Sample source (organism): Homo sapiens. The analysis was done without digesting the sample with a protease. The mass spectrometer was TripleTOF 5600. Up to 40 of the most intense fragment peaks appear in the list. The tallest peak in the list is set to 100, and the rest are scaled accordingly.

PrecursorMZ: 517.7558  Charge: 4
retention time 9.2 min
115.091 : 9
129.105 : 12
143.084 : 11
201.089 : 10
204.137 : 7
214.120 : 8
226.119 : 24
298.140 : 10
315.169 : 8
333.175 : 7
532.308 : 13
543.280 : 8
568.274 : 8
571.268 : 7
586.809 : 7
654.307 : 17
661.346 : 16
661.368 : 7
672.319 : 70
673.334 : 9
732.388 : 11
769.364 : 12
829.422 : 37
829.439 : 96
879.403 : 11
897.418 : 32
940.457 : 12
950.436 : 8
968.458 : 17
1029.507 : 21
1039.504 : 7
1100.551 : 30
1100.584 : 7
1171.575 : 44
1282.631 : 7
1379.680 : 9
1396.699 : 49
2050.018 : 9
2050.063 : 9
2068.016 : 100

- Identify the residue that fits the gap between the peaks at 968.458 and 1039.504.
  That is a gap of 71.046, so it matches alanine (A) (residue mass 71.037).

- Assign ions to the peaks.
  [(2068.016, "parent"), (829.439, "y8"), (672.319, "b6"), (1396.699, "y14"), (1171.575, "y12"), (897.418, "b8"), (1100.551, "y11"), (226.119, "internal-PQ"), (1029.507, "y10"), (654.307, "b6-H2O"), (968.458, "b9"), (661.346, "y6"), (532.308, "y5"), (129.105, "y1-H2O"), (769.364, "b7"), (940.457, "y9-H2O"), (732.388, "y7"), (879.403, "b8-H2O"), (143.084, "internal-AA"), (298.140, "internal-AEP"), (201.089, "internal-AE"), (1379.680, "y14-NH3"), (673.334, "b6+i"), (950.436, "b9-H2O"), (568.274, "internal-PQAAAE"), (543.280, "b5"), (315.169, "y3-H2O"), (214.120, "internal-AAA"), (1039.504, "b10"), (333.175, "y3"), (571.268, "internal-PKESE"), (204.137, "y2"), (1282.631, "y13-NH3")]

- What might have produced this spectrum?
  TPKESEPQAAAEPAEAKEGK
Assignment confidence: almost certain

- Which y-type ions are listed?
  y2, y3, y5, y6, y7, y8, y10, y11, y12 and y14.

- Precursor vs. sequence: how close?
  The calculated m/z equals 517.7603; accordingly, the error equals -8.7 ppm.